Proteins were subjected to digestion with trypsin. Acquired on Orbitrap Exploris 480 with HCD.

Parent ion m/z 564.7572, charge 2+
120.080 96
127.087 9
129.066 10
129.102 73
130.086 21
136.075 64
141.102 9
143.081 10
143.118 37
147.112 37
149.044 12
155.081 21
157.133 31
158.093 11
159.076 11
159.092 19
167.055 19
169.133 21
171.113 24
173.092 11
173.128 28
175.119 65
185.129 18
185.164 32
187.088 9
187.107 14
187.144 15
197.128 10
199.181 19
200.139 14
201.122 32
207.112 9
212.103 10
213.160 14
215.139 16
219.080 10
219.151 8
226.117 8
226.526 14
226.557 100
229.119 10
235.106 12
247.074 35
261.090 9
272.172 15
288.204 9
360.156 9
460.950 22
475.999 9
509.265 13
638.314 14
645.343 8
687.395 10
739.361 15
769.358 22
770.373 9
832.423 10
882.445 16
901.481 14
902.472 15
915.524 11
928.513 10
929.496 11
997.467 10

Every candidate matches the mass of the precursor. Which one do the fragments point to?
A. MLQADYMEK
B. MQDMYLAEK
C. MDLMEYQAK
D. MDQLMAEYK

Pick C, MDLMEYQAK. Compare the matched b and y ions: 2 for A, 2 for B, 8 for C and 4 for D.

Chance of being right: 99%
Matched peaks:
147.112 y1
509.265 y4
638.314 y5
769.358 y6
882.445 y7
997.467 y8
247.074 b2
360.156 b3
129.102 y1-H2O
130.086 y1-NH3
200.139 y2-H2O
201.122 y2-NH3
219.080 a2
136.075 imm. Y